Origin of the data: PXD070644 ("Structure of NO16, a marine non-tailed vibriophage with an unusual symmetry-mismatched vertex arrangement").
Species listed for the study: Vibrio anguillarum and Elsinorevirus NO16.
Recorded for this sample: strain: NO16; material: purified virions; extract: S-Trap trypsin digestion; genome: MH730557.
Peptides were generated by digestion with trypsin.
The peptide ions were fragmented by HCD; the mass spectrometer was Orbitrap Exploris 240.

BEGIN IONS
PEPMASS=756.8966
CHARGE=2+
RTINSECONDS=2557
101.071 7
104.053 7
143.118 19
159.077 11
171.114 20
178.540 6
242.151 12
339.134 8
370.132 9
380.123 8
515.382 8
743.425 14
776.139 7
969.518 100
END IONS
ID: AVASSQPEPVVAMAR (90%)
Error: +1.3 ppm | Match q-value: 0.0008 | Protein match: Dihydrolipoyllysine-residue succinyltransferase component of 2-oxoglutarate dehydrogenase complex (odhB, A0ABR9Z1H7) | Protein positions: 157-171 | Measured neutral mass: 1511.779 Da
Explained peaks: 101.071 [immonium Q], 104.053 [immonium M], 143.118 [a2], 159.077 [internal-AS], 171.114 [b2], 242.151 [b3], 743.425 [y7], 969.518 [y9]